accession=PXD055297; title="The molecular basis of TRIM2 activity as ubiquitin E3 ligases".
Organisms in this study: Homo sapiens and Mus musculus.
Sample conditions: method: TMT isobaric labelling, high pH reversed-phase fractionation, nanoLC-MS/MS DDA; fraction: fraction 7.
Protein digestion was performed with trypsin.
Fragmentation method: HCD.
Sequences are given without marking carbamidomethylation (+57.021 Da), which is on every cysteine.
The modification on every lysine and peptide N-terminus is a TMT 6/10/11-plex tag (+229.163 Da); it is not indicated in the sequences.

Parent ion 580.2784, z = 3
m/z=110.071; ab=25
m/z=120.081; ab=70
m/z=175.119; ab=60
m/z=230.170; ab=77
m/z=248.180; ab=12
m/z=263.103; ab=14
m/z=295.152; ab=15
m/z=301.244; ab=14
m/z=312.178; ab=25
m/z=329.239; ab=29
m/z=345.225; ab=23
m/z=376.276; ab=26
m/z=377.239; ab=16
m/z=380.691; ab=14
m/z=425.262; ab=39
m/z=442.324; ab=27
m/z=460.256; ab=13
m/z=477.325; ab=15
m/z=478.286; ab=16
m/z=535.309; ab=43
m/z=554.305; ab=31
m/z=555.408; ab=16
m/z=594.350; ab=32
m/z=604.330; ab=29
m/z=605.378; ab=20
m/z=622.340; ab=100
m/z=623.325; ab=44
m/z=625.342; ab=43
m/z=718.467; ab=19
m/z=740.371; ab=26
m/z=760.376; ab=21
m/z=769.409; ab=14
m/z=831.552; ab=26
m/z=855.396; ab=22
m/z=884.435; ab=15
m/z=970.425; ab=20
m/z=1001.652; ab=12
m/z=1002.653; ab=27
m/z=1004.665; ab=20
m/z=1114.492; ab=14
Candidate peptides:
1. FTGSFDDDAEIHR (high)
Modifications: only the fixed ones | Intensity explained: 64% | Protein: Protein transport protein Sec16A (Sec16a, E9QAT4) | Residues: 1339-1351 | Organism: Mus musculus | Residues whose order the peaks leave open: none
Peak labels: 622.34 b4+, 230.17 intact tag, 120.08 F immonium, 175.12 y1+, 625.34 y5+, 535.31 b3+, 425.26 y3+, 554.31 y4+, 604.33 b4-H2O+, 740.37 y6+, 110.07 H immonium, 312.18 y2+, 855.40 y7+, 970.43 y8+, 377.24 b1+, 478.29 b2+, 295.15 y2-NH3+, 884.44 b6+, 263.10 internal FD, 769.41 b5+, 1114.49 b8+